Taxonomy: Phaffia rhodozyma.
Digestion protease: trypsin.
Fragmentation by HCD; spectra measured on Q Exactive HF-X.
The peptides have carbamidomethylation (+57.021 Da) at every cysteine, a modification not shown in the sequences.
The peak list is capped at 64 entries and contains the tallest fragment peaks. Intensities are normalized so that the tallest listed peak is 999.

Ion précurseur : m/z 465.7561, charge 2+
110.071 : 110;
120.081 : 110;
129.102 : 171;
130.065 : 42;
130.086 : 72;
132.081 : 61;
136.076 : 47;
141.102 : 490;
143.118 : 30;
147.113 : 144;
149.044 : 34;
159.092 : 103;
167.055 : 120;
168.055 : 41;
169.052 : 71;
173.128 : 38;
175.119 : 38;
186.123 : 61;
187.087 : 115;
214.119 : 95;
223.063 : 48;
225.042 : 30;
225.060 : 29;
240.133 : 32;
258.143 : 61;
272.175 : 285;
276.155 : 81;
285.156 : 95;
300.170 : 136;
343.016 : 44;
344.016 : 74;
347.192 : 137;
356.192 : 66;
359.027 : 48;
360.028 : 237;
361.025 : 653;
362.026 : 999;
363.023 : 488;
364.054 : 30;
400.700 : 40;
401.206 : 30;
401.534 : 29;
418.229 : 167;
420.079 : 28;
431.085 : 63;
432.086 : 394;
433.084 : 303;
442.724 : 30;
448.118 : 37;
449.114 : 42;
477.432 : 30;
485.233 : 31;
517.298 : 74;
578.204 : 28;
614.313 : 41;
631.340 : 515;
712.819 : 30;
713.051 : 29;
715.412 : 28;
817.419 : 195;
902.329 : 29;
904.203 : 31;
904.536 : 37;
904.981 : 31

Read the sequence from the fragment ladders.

The neutral mass calculated from the precursor m/z 465.7561 and charge 2+ is 929.498 Da.

y ions read from the C-terminal end; the starting point is water plus a proton (19.018):
y1 147.113: +128.095 = K
y2 276.155: +129.042 = E
y3 347.192: +71.037 = A
y4 418.229: +71.037 = A
y5 517.298: +99.069 = V
y6 631.340: +114.042 = N
y7 817.419: +186.079 = W
The whole peptide (MH+) lies 113.09 above the last y ion, matching L/I

Match = LWNVAAEK, mass (calc.) = 929.497 Da. Note that the steps do not separate L from I.

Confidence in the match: very strong, 99%
Annotation: y6 at 631.340, a2 at 272.175, y7 at 817.419, y1-18 at 129.102, y4 at 418.229, y1 at 147.113, y3 at 347.192, b2 at 300.170, immonium W at 159.092, int NVA at 285.156, y2 at 276.155, y5 at 517.298, y1-17 at 130.086, int NVAA at 356.192, y2-18 at 258.143, y6-17 at 614.313, y7-17^2 at 400.700, y4-17 at 401.206